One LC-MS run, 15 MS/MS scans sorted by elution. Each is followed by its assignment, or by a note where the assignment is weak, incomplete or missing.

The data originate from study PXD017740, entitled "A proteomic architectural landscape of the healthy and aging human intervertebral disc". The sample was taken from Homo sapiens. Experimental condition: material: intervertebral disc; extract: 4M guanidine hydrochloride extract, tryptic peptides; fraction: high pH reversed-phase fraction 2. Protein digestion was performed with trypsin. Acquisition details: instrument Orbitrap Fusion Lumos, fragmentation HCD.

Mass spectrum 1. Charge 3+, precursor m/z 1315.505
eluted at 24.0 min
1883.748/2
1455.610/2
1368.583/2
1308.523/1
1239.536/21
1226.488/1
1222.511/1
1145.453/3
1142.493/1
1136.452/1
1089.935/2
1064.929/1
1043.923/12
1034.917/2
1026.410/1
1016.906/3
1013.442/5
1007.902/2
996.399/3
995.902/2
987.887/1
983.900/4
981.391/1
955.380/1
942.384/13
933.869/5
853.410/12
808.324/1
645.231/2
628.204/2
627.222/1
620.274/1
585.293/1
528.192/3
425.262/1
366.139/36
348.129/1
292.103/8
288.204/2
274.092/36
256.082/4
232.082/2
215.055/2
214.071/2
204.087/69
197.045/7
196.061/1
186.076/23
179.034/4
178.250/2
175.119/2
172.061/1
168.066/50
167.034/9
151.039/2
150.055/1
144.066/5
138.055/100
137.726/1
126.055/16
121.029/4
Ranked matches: {"GPNC[+57.0215]SEPEC[+57.0215]PGNC[+57.0215]HLR plus an N-glycan near 2061 Da; its composition is open": "90%"}
Observed mass: 3943.493 Da
Assigned peaks: {"138.055": "ox HexNAc fragment", "204.087": "ox HexNAc", "168.066": "ox HexNAc-2H2O", "366.139": "ox HexHexNAc", "186.076": "ox HexNAc-H2O", "1239.536": "y10", "942.384": "Y0++", "853.410": "y7", "1043.923": "Y1++", "144.066": "ox HexNAc fragment", "1013.442": "y8", "528.192": "ox Hex2HexNAc", "1145.453": "Y2++", "1455.610": "y12", "175.119": "y1", "645.231": "b6", "288.204": "y2", "1368.583": "y11", "1883.748": "Y0", "628.204": "b6-NH3", "1222.511": "y10-NH3", "1226.488": "Y3++", "425.262": "y3", "585.293": "y4", "627.222": "b6-H2O", "808.324": "y13++", "1142.493": "y9", "620.274": "y10++"}

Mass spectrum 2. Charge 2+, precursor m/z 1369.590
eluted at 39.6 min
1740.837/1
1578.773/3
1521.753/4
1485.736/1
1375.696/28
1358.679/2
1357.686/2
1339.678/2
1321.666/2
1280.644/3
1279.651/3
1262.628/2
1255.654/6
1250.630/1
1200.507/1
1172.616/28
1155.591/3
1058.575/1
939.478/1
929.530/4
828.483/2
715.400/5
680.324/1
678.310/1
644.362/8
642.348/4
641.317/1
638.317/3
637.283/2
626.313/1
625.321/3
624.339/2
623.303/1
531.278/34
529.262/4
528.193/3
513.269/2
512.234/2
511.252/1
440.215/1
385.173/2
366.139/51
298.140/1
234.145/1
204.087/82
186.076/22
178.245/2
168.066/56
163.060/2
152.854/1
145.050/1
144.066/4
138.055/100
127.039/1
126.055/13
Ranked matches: {"N[+1565.5601]ETLALPAESK": "90%"}
Intensity explained: 88%
Observed mass: 2737.165 Da
Order not shown by the fragments: P7-E9, S10-K11
Assigned peaks: {"138.055": "ox HexNAc fragment", "204.087": "ox HexNAc", "168.066": "ox HexNAc-2H2O", "366.139": "ox HexHexNAc", "531.278": "y5", "1375.696": "Y1", "1172.616": "Y0", "186.076": "ox HexNAc-H2O", "644.362": "y6", "715.400": "y7", "642.348": "b6", "1521.753": "Y1+Fuc", "929.530": "y9", "144.066": "ox HexNAc fragment", "529.262": "b5", "528.193": "ox Hex2HexNAc", "625.321": "b6-NH3", "1578.773": "Y2", "828.483": "y8", "513.269": "y5-H2O", "385.173": "internal-PAES", "624.339": "b6-H2O", "512.234": "b5-NH3", "298.140": "internal-PAE", "939.478": "b9", "1058.575": "y10", "234.145": "y2", "440.215": "b4-H2O", "511.252": "b5-H2O", "1740.837": "Y3"}

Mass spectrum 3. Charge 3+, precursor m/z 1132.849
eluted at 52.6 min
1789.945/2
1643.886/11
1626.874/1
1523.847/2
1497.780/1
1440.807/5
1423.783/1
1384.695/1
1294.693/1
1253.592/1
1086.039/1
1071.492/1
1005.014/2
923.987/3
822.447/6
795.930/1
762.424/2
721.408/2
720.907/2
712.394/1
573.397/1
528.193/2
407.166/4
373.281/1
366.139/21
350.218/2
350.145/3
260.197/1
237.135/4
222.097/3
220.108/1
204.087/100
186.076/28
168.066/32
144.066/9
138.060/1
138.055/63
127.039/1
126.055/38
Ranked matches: {"VHINTTSDSILLK carrying about 1956 Da of N-glycan of unsettled composition": "90%"}
Observed mass: 3395.525 Da
Assigned peaks: {"204.087": "ox HexNAc", "138.055": "ox HexNAc fragment", "168.066": "ox HexNAc-2H2O", "186.076": "ox HexNAc-H2O", "366.139": "ox HexHexNAc", "1643.886": "Y1", "144.066": "ox HexNAc fragment", "822.447": "Y1++", "1440.807": "Y0", "237.135": "b2", "923.987": "Y2++", "721.408": "Y0++ 13C", "720.907": "Y0++", "1005.014": "Y3++", "528.193": "ox Hex2HexNAc", "350.218": "b3", "1789.945": "Y1+Fuc", "573.397": "y5", "1294.693": "b12", "373.281": "y3", "260.197": "y2", "1086.039": "Y4++"}

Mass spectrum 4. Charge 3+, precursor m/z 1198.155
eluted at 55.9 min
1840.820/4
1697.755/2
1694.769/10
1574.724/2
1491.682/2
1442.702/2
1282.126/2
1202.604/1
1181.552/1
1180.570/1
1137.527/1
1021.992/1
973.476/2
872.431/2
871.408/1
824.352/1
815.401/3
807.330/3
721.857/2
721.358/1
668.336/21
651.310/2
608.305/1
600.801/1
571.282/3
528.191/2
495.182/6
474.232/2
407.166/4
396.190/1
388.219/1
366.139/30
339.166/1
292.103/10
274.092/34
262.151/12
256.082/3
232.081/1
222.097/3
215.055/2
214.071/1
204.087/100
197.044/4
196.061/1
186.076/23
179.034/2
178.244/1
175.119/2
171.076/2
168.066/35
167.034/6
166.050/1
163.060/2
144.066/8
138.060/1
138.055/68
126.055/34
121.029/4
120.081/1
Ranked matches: {"FEN[+2100.7615]QTGFPPPDSR": "90%"}
Intensity explained: 79%
Observed mass: 3591.443 Da
Order not shown by the fragments: F1-Q4, P10-D11
Assigned peaks: {"204.087": "ox HexNAc", "138.055": "ox HexNAc fragment", "168.066": "ox HexNAc-2H2O", "274.092": "ox NeuAc-H2O", "366.139": "ox HexHexNAc", "186.076": "ox HexNAc-H2O", "668.336": "y6", "262.151": "y2", "292.103": "ox NeuAc", "1694.769": "Y1", "144.066": "ox HexNAc fragment", "1840.820": "Y1+Fuc", "815.401": "y7", "807.330": "b7-NH3", "571.282": "y5", "1491.682": "Y0", "872.431": "y8", "973.476": "y9", "651.310": "y6-NH3", "175.119": "y1", "528.191": "ox Hex2HexNAc", "474.232": "y4", "824.352": "b7", "120.081": "imm F"}

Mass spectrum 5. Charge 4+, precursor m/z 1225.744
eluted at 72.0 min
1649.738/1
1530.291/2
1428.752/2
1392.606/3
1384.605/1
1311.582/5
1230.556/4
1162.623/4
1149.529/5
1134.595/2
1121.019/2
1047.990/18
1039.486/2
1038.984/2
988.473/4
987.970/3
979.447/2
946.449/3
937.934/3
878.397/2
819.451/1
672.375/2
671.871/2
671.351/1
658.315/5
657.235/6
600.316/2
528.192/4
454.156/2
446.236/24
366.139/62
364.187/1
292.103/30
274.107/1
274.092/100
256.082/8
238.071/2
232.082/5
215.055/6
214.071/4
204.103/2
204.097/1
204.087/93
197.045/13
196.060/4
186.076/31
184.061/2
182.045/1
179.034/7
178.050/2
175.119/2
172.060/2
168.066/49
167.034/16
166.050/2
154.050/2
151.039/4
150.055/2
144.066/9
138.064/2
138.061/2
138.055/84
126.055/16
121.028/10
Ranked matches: {"TVYVHAN[+3007.0580]QTGYPDPSSR isolated at M+1": "90%"}
Intensity explained: 79%
Observed mass: 4898.947 Da (M+1 peak)
Order not shown by the fragments: T1-Y3, V4-H5, N7-Q8, G10-Y11, P12-D13, P14-S16
Assigned peaks: {"274.092": "ox NeuAc-H2O", "204.087": "ox HexNAc", "138.055": "ox HexNAc fragment", "366.139": "ox HexHexNAc", "168.066": "ox HexNAc-2H2O", "186.076": "ox HexNAc-H2O", "292.103": "ox NeuAc", "446.236": "y4", "1047.990": "Y1++", "144.066": "ox HexNAc fragment", "657.235": "ox HexHexNAcNeuAc", "1311.582": "Y4++", "1149.529": "Y2++", "658.315": "y6", "1230.556": "Y3++", "528.192": "ox Hex2HexNAc", "946.449": "Y0++", "1392.606": "Y5++", "878.397": "y8", "1121.019": "Y1+Fuc++", "979.447": "y9", "600.316": "b5", "175.119": "y1", "364.187": "b3", "671.351": "b6"}

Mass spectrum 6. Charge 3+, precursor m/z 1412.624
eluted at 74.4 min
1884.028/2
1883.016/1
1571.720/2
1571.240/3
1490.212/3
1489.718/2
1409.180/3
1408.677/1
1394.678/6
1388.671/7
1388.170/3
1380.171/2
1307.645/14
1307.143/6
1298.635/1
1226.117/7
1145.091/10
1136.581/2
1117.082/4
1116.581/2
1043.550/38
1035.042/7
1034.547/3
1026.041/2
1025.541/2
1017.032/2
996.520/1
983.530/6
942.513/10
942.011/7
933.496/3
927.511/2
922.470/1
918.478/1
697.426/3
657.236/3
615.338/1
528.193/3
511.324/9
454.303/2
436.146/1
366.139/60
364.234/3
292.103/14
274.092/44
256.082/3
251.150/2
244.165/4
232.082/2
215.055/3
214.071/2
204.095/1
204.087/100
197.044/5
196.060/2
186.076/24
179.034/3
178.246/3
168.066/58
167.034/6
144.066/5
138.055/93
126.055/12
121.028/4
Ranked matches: {"LHINHNN[+2350.8304]LTESVGPLPK isolated at M+2": "90%"}
Intensity explained: 84%
Observed mass: 4234.850 Da (M+2 peak)
Order not shown by the fragments: L1-H2, N4-H5, N6-L8, T9-E10, S11-V12, P14-L15, P16-K17
Assigned peaks: {"204.087": "ox HexNAc", "138.055": "ox HexNAc fragment", "366.139": "ox HexHexNAc", "168.066": "ox HexNAc-2H2O", "274.092": "ox NeuAc-H2O", "1043.550": "Y1++", "186.076": "ox HexNAc-H2O", "292.103": "ox NeuAc", "1307.645": "Y4++ 13C", "1145.091": "Y2++", "942.513": "Y0++ 13C", "511.324": "y5", "1226.117": "Y3++", "942.011": "Y0++", "1388.671": "Y5++ 13C", "1307.143": "Y4++", "144.066": "ox HexNAc fragment", "244.165": "y2", "1117.082": "Y1+Fuc++ 13C", "528.193": "ox Hex2HexNAc", "697.426": "y7", "657.236": "ox HexHexNAcNeuAc", "1388.170": "Y5++", "364.234": "b3", "1116.581": "Y1+Fuc++", "251.150": "b2", "1884.028": "Y0 13C", "927.511": "y9", "454.303": "y4", "1883.016": "Y0", "615.338": "b5"}

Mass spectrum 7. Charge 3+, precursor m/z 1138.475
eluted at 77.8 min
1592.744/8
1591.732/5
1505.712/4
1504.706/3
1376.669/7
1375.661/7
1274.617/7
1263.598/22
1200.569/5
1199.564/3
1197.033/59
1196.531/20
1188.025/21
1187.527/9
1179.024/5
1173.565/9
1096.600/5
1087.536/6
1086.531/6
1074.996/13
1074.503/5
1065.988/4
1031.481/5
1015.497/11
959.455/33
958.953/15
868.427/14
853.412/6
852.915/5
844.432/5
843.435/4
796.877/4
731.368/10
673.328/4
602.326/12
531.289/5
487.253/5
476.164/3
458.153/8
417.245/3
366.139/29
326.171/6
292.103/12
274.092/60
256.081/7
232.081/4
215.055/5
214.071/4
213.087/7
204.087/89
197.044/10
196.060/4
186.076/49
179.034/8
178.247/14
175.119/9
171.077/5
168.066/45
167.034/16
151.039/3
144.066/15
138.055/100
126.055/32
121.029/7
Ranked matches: {"EDSGSPDLSETTSAFHEANLER + O-linked sugar of composition HexNAc2Hex2NeuAc1 (+1021.360 Da) (site open)": "90%"}
Observed mass: 3412.403 Da
Assigned peaks: {"138.055": "ox HexNAc fragment", "204.087": "ox HexNAc", "274.092": "ox NeuAc-H2O", "186.076": "ox HexNAc-H2O", "168.066": "ox HexNAc-2H2O", "959.455": "y17++ 13C", "366.139": "ox HexHexNAc", "1196.531": "Y0++", "144.066": "ox HexNAc fragment", "958.953": "y17++", "868.427": "y7", "292.103": "ox NeuAc", "602.326": "y5", "1015.497": "y8", "731.368": "y6", "1173.565": "y10", "175.119": "y1", "1592.744": "y14 13C", "458.153": "b5-H2O", "1274.617": "y11", "1376.669": "y12 13C", "1375.661": "y12", "213.087": "internal-PD", "1087.536": "y9 13C", "1086.531": "y9", "853.412": "y15++ 13C", "326.171": "internal-PDL", "1591.732": "y14", "852.915": "y15++", "1074.503": "y20++", "531.289": "y4", "1505.712": "y13 13C", "1065.988": "y20-NH3++", "476.164": "b5", "1504.706": "y13", "417.245": "y3"}

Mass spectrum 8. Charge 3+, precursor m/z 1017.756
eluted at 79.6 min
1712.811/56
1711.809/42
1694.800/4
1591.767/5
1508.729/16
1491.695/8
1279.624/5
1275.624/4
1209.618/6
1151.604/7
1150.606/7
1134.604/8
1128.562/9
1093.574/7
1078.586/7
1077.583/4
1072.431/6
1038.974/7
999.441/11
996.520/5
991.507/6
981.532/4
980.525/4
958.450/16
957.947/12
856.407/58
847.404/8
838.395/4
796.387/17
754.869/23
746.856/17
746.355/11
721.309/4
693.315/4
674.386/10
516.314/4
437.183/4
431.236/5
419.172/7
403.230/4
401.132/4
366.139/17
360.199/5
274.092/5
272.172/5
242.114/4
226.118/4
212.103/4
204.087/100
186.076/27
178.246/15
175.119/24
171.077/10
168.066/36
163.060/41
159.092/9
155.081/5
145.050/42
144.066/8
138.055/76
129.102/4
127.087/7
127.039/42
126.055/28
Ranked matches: {"YSWFHN[+1540.5285]GTLLDR isolated at M+2": "90%"}
Intensity explained: 58%
Observed mass: 3050.246 Da (M+2 peak)
Order not shown by the fragments: Y1-W3, F4-H5, G7-T8, L10-D11
Assigned peaks: {"204.087": "ox HexNAc", "138.055": "ox HexNAc fragment", "856.407": "Y1++", "1712.811": "Y1 13C", "1711.809": "Y1", "168.066": "ox HexNAc-2H2O", "186.076": "ox HexNAc-H2O", "175.119": "y1", "754.869": "Y0++", "366.139": "ox HexHexNAc", "1508.729": "Y0", "958.450": "Y2++ 13C", "957.947": "Y2++", "674.386": "y6", "159.092": "imm W", "144.066": "ox HexNAc fragment", "419.172": "b3-H2O", "1038.974": "Y3++", "693.315": "a5", "721.309": "b5", "516.314": "y4", "437.183": "b3", "403.230": "y3"}

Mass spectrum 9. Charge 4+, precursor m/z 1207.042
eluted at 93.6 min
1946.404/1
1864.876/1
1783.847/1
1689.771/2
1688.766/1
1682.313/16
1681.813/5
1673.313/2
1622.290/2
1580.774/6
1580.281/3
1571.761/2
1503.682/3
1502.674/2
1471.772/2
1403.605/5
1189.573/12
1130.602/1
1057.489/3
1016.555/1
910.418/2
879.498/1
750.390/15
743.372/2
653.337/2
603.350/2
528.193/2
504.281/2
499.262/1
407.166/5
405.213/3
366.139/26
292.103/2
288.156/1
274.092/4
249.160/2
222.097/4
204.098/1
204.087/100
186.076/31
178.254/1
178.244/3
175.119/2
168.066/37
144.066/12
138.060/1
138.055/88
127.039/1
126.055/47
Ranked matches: {"YIQVVYLHNNNISVVGSSDFC[+57.0215]PPGHNTK, glycosylated (about 1664 Da of glycan, composition uncertain), taking the precursor as the M+2 isotope peak": "90%"}
Observed mass: 4824.139 Da
Assigned peaks: {"204.087": "ox HexNAc", "138.055": "ox HexNAc fragment", "168.066": "ox HexNAc-2H2O", "186.076": "ox HexNAc-H2O", "366.139": "ox HexHexNAc", "1682.313": "Y1++ 13C", "750.390": "y7", "144.066": "ox HexNAc fragment", "1580.774": "Y0++ 13C", "1681.813": "Y1++", "1403.605": "y13", "1057.489": "y9", "405.213": "b3", "1580.281": "Y0++", "1503.682": "y14 13C", "504.281": "b4", "653.337": "y6", "603.350": "b5", "910.418": "y8", "1502.674": "y14", "528.193": "ox Hex2HexNAc", "1471.772": "b12", "1689.771": "y16 13C", "249.160": "a2", "1783.847": "y17-H2O", "1016.555": "b8", "879.498": "b7", "499.262": "y4", "1688.766": "y16", "1130.602": "b9"}

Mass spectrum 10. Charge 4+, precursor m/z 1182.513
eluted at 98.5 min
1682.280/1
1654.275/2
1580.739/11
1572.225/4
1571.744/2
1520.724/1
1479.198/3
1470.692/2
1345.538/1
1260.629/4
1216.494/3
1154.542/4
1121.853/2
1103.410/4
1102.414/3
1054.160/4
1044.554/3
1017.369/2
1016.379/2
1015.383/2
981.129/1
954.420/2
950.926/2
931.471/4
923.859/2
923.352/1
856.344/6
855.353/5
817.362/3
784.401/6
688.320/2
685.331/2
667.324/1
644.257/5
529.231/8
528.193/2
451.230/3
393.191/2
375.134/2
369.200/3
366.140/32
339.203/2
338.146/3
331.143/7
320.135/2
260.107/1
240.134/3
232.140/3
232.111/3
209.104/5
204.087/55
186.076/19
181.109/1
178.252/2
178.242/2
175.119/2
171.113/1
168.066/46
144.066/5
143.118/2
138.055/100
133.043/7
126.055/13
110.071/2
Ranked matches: {"HAELSFVFLTDGVTGNDSLHESAHSMR with an N-glycan of about 1769 Da, composition not settled, taking the precursor as the M+1 isotope peak": "90%"}
Observed mass: 4726.023 Da
Assigned peaks: {"138.055": "ox HexNAc fragment", "204.087": "ox HexNAc", "168.066": "ox HexNAc-2H2O", "366.140": "ox HexHexNAc", "186.076": "ox HexNAc-H2O", "1580.739": "Y1++", "784.401": "b7", "209.104": "b2", "144.066": "ox HexNAc fragment", "931.471": "b8", "1054.160": "Y1+++", "1260.629": "b11", "1154.542": "y10", "1044.554": "b9", "817.362": "y7", "451.230": "b4", "1479.198": "Y0++", "338.146": "b3", "954.420": "y8", "685.331": "b6", "688.320": "y6", "175.119": "y1", "393.191": "y3", "320.135": "b3-H2O", "110.071": "imm H", "528.193": "ox Hex2HexNAc", "1121.853": "Y2+++", "667.324": "b6-H2O", "1682.280": "Y2++", "181.109": "a2"}

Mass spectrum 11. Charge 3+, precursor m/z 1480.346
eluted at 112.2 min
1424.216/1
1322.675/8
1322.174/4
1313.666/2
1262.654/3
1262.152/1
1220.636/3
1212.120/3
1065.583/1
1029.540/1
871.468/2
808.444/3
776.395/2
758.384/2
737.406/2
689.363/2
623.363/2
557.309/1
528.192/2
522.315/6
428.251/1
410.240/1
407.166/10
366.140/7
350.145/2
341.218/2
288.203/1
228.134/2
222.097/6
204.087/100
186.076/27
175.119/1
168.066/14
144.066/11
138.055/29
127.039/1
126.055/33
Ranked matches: no reliable match
Observed mass: 4438.016 Da

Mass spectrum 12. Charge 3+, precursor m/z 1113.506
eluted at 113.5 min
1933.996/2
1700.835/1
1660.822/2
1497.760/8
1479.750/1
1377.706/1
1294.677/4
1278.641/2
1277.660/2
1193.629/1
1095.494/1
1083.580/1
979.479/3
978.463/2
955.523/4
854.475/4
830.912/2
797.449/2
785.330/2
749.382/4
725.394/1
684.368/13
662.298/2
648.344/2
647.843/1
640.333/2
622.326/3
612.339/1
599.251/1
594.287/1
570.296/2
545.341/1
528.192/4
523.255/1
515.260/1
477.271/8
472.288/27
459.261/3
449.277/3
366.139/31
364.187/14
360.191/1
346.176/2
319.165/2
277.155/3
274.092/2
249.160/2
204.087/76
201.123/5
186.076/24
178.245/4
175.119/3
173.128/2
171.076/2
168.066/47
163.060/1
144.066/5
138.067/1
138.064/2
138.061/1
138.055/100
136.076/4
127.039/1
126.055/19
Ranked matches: no confident match
Observed mass: 3337.496 Da

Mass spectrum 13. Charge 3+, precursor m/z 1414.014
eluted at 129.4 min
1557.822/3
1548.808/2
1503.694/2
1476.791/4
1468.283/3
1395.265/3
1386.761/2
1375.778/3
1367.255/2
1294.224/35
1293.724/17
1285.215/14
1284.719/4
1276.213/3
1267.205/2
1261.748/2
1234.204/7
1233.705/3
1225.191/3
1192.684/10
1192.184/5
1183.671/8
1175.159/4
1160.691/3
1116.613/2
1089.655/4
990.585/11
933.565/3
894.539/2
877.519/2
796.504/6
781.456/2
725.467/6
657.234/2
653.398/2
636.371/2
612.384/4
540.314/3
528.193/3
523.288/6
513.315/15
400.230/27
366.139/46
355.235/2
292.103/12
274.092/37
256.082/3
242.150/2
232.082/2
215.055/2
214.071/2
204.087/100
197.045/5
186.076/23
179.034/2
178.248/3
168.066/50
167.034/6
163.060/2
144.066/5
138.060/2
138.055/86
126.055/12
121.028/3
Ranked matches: {"QLINALQINNTAVGHALVLPAGR plus an N-glycan near 1857 Da; its composition is open": "90%"}
Observed mass: 4239.020 Da
Assigned peaks: {"204.087": "ox HexNAc", "138.055": "ox HexNAc fragment", "168.066": "ox HexNAc-2H2O", "366.139": "ox HexHexNAc", "274.092": "ox NeuAc-H2O", "1294.224": "Y1++ 13C", "400.230": "y4", "186.076": "ox HexNAc-H2O", "1293.724": "Y1++", "513.315": "y5", "292.103": "ox NeuAc", "990.585": "y10", "1192.684": "Y0++ 13C", "796.504": "y8", "523.288": "b5-NH3", "725.467": "y7", "1192.184": "Y0++", "144.066": "ox HexNAc fragment", "612.384": "y6", "1089.655": "y11", "1160.691": "y12", "528.193": "ox Hex2HexNAc", "1395.265": "Y2++", "1468.283": "Y2+Fuc++", "540.314": "b5", "1375.778": "y14", "933.565": "y9", "242.150": "b2", "636.371": "b6-NH3", "1261.748": "y13", "657.234": "ox HexHexNAcNeuAc", "781.456": "b7", "653.398": "b6", "355.235": "b3", "877.519": "b8-NH3", "894.539": "b8"}

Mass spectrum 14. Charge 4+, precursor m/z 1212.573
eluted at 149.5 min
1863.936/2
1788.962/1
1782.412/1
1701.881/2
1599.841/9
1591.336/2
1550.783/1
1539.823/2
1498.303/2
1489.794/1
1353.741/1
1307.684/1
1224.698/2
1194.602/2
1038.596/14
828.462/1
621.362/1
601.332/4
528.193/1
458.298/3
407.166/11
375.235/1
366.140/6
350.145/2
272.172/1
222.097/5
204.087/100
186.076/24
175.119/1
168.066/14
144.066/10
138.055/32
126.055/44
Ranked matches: {"LNNLTFLYLDHNALESVPLNLPESLR carrying about 1851 Da of N-glycan of unsettled composition, taking the precursor as the M+1 isotope peak": "90%"}
Observed mass: 4846.263 Da
Assigned peaks: {"204.087": "ox HexNAc", "138.055": "ox HexNAc fragment", "186.076": "ox HexNAc-H2O", "1038.596": "y9", "168.066": "ox HexNAc-2H2O", "144.066": "ox HexNAc fragment", "1599.841": "Y1++", "366.140": "ox HexHexNAc", "601.332": "y5", "1498.303": "Y0++", "1224.698": "y11", "175.119": "y1", "528.193": "ox Hex2HexNAc", "1788.962": "y16", "828.462": "y7", "1353.741": "y12", "375.235": "y3", "1782.412": "Y3++"}

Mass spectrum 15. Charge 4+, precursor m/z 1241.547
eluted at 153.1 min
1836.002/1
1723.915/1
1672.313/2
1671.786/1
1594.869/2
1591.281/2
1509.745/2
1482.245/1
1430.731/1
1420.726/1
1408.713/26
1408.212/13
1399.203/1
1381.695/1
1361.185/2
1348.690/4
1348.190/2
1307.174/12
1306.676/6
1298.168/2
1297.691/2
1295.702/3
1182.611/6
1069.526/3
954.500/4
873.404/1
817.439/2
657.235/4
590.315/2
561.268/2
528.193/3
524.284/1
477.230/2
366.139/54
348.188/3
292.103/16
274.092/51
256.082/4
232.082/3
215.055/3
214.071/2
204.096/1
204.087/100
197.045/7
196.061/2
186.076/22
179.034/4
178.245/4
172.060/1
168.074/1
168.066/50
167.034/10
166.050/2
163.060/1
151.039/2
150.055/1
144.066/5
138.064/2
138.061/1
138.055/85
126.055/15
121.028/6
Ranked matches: {"AFENVTDLQWLILDHNLLENSK plus an N-glycan near 2351 Da; its composition is open": "90%"}
Observed mass: 4962.159 Da
Assigned peaks: {"204.087": "ox HexNAc", "138.055": "ox HexNAc fragment", "366.139": "ox HexHexNAc", "168.066": "ox HexNAc-2H2O", "1408.713": "Y1++ 13C", "186.076": "ox HexNAc-H2O", "1408.212": "Y1++", "1307.174": "Y0++ 13C", "1306.676": "Y0++", "1182.611": "y10", "144.066": "ox HexNAc fragment", "954.500": "y8", "1069.526": "y9", "1295.702": "y11", "528.193": "ox Hex2HexNAc", "348.188": "y3", "1509.745": "Y2++", "1594.869": "y13", "561.268": "b5", "477.230": "y4", "590.315": "y5", "817.439": "y7", "1836.002": "y15", "1430.731": "b12", "873.404": "b8-NH3"}